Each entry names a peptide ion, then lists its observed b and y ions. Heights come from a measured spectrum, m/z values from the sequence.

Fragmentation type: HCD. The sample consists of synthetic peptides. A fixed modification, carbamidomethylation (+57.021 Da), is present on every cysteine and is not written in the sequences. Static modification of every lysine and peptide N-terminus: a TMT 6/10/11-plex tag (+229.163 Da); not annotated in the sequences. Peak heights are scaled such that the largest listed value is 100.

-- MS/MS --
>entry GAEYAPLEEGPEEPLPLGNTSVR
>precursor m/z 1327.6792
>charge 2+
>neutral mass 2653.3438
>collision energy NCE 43
(175.12 15) "y1+"
(274.19 4) "y2+"
(287.19 18) "b1+"
(358.23 25) "b2+"
(361.22 5) "y3+"
(462.27 5) "y4+"
(487.27 100) "b3+"
(576.31 2) "y5+"
(633.33 7) "y6+"
(650.33 62) "b4+"
(721.37 37) "b5+"
(746.42 2) "y7+"
(818.42 5) "b6+"
(843.47 16) "y8+"
(931.51 5) "b7+"
(956.55 2) "y9+"
(1053.61 23) "y10+"
(1060.55 5) "b8+"
(1182.65 6) "y11+"
(1189.59 2) "b9+"
(1246.62 2) "b10+"
(1408.74 3) "y13+"
(1465.76 6) "y14+"
(1594.81 2) "y15+"

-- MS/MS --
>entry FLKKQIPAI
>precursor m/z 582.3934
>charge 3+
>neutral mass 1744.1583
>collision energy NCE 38
(132.10 3) "y1+"
(203.14 10) "y2+"
(300.19 95) "y3+"
(377.24 21) "b1+"
(413.28 5) "y4+"
(424.29 10) "b3++"
(490.32 10) "b2+"
(602.92 15) "b4++"
(628.43 8) "y7++"
(666.95 100) "b5++"
(684.97 13) "y8++"
(723.49 67) "b6++"
(772.02 3) "b7++"
(807.54 8) "b8++"
(898.59 5) "y6+"

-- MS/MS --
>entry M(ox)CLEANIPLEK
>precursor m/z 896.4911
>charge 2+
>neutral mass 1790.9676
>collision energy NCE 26
(376.28 33) "y1+"
(377.21 11) "b1+"
(505.32 12) "y2+"
(537.24 4) "b2+"
(618.40 2) "y3+"
(650.32 7) "b3+"
(715.46 100) "y4+"
(779.36 15) "b4+"
(828.54 12) "y5+"
(850.40 8) "b5+"
(942.58 12) "y6+"
(964.44 18) "b6+"
(1077.53 36) "b7+"
(1142.66 10) "y8+"
(1255.75 5) "y9+"
(1287.66 2) "b9+"
(1415.78 9) "y10+"
(1416.71 9) "b10+"

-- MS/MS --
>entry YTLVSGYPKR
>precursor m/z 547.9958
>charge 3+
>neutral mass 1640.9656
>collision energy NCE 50
(175.12 100) "y1+"
(315.22 9) "y3++"
(393.23 55) "b1+"
(425.26 3) "y5++"
(468.78 3) "y6++"
(494.28 90) "b2+"
(607.37 55) "b3+"
(629.43 7) "y3+"
(706.43 17) "b4+"
(793.47 9) "b5+"
(849.51 3) "y5+"
(850.49 8) "b6+"
(936.55 8) "y6+"
(1035.61 5) "y7+"